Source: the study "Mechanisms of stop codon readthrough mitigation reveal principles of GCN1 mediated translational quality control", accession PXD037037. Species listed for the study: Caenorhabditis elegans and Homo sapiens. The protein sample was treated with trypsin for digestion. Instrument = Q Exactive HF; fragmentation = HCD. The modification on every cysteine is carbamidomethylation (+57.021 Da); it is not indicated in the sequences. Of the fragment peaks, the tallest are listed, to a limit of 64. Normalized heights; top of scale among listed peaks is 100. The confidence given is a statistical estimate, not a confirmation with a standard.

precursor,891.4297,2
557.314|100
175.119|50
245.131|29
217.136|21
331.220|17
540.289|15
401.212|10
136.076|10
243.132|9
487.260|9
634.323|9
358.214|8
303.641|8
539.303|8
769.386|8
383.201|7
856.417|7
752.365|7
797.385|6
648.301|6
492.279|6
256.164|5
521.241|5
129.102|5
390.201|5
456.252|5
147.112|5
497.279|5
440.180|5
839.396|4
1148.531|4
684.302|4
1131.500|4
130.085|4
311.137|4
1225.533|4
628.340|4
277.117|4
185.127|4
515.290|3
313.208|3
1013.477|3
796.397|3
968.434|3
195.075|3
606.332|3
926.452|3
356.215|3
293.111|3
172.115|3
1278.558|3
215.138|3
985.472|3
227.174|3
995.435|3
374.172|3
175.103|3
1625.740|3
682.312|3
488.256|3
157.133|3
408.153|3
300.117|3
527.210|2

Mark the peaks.
175.119 y1, 331.220 y2, 557.314 y4, 769.386 y6, 856.417 y7, 985.472 y8, 1148.531 y9, 648.301 y10^2, 245.131 b2, 358.214 b3, 487.260 b4, 634.323 b5, 797.385 b6, 1013.477 b8, 1225.533 b10, 313.208 y2-H2O, 539.303 y4-H2O, 540.289 y4-NH3, 752.365 y6-NH3, 839.396 y7-NH3, 968.434 y8-NH3, 1131.500 y9-NH3, 1278.558 y10-NH3, 995.435 b8-H2O, 217.136 a2, 606.332 a5, 215.138 IE-CO internal, 227.174 LI internal, 243.132 IE internal, 277.117 EF internal, 293.111 YE internal, 300.117 SPD internal, 311.137 FY internal, 356.215 LIE internal, 383.201 PER internal, 390.201 IEF internal, 440.180 EFY internal, 527.210 FYES internal, 136.076 Imm-Y

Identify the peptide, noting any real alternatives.
1. MLIEFYESPDPERR 0.99